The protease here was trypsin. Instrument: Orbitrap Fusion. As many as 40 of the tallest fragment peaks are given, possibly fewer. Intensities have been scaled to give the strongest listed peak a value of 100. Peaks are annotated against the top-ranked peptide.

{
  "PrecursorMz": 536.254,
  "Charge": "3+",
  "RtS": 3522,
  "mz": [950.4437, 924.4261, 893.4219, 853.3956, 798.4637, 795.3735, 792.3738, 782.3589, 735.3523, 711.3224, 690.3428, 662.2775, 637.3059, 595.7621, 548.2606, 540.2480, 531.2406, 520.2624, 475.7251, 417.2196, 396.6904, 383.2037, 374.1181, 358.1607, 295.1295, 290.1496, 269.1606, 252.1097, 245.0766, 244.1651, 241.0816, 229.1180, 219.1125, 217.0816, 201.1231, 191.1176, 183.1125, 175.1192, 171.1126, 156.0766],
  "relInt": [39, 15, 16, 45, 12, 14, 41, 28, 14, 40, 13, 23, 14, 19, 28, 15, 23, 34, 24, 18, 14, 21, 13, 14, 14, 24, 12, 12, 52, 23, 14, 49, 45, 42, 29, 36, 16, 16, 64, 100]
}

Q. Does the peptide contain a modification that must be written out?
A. No.

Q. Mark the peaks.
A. 156.0766 = y1; 269.1606 = y2; 383.2037 = y3; 520.2624 = y4; 735.3523 = y6; 792.3738 = y7; 396.6904 = y7^2+; 893.4219 = y8; 950.4437 = y9; 475.7251 = y9^2+; 540.2480 = y10^2+; 662.2775 = y12^2+; 171.1126 = b2; 531.2406 = y10-18^2+; 595.7621 = y11-18^2+; 201.1231 = internal LD-28; 217.0816 = internal DE-28; 229.1180 = internal LD; 245.0766 = internal DE; 252.1097 = internal HN; 358.1607 = internal LDE; 374.1181 = internal DEE

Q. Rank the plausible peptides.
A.
- GILDEEGTGSQHNLH (confidence 0.99)

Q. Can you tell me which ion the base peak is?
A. m/z 156.0766, ion y1, the last residue (H), charge 1+.